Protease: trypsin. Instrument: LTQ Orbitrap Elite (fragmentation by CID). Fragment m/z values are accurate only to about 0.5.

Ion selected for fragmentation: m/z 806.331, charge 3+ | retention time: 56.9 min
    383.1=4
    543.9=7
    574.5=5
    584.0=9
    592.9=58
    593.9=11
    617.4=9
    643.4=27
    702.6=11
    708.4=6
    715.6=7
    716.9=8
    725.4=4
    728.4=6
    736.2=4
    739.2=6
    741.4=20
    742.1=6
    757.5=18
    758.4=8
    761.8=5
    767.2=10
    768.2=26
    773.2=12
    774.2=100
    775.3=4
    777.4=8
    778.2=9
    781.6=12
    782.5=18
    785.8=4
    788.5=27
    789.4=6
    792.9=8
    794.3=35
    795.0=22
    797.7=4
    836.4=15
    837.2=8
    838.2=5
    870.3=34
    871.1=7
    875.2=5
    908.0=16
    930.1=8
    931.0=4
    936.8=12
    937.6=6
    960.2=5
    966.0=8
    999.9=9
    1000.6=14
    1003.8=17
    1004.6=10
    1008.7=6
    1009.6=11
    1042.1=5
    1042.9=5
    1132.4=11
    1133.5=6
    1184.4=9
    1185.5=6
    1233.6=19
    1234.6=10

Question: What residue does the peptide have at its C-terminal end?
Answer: The residue is arginine (R).

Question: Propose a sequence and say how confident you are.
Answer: EPSSPGTDDVFTPGSSDS[Phospho]PSSQR
Match confidence: strong, 85%
Not ruled out: EPSSPGTDDVFTPGSSDSPS[Phospho]SQR [very weak, 5%]; EPSSPGTDDVFTPGSSDSPSS[Phospho]QR [very weak, 5%]

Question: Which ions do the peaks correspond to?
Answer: {"574.5": "y5", "741.4": "y6", "1184.4": "y11", "592.9": "y11++", "716.9": "y13++", "1132.4": "b11", "1233.6": "b12", "617.4": "b12++", "781.6": "b16++", "543.9": "y11-H3PO4++", "584.0": "y11-H2O++", "757.5": "y14-H2O++", "960.2": "y19-H3PO4++", "1003.8": "y20-H3PO4++", "383.1": "b4-H2O", "643.4": "y12++ or y6-H3PO4", "1133.5": "b11 isotope", "1185.5": "y11 isotope", "1234.6": "b12 isotope"}

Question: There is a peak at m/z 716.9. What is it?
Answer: The peak at m/z 716.9 comes from y13++, that is, the last 13 residues (FTPGSSDSPSSQR), charge 2+.